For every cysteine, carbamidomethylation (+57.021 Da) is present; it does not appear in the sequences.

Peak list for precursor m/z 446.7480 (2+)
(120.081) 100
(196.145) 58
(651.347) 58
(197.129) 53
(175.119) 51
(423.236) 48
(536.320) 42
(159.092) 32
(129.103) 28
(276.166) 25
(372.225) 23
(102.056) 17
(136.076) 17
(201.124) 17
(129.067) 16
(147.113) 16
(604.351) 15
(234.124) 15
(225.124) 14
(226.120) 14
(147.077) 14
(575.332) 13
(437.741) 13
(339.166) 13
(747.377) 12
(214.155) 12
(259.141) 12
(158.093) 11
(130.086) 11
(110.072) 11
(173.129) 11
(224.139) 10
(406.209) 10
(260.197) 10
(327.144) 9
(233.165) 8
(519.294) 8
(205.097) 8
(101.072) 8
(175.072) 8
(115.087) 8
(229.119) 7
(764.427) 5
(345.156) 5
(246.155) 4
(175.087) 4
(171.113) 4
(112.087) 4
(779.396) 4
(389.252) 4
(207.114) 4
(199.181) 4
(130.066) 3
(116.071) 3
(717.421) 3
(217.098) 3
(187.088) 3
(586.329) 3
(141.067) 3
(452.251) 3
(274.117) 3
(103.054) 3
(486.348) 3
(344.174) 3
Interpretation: QLDLFTR 99%
Mods: none
Formula: C40H65N11O12
Monoisotopic mass: 891.4814 Da
Error: +0.0 ppm
Matched intensity: 49%
Bonds covered: 6 of 6
Taxon: Neurospora crassa
Neutral mass: 891.481 Da
Order not fixed by the main ion series: none
Labelled peaks: a1 = 101.072 | imm R-NH3 = 112.087 | imm F = 120.081 | y1-NH3 = 158.093 | y1 = 175.119 | internal LD-CO = 201.124 | a2 = 214.155 | b2-H2O = 224.139 | b2-NH3 = 225.124 | internal LD = 229.119 | y2-NH3 = 259.141 | y2 = 276.166 | b3-H2O = 339.166 | y3-NH3 = 406.209 | y3 = 423.236 | p-H2O^2+ = 437.741 | b4-H2O = 452.251 | y4-NH3 = 519.294 | y4 = 536.320 | y5 = 651.347 | y6 = 764.427

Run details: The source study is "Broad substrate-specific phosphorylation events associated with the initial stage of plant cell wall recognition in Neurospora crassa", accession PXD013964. The origin of the sample is Neurospora crassa. The sample: strain: FGSC 2489; genotype: wild type; medium: Vogel's salts, pre-grown on 2% sucrose; treatment: cellobiose; dose: 0.5%; time: 2 minute. The peptides result from digestion with trypsin. The data come from Q Exactive.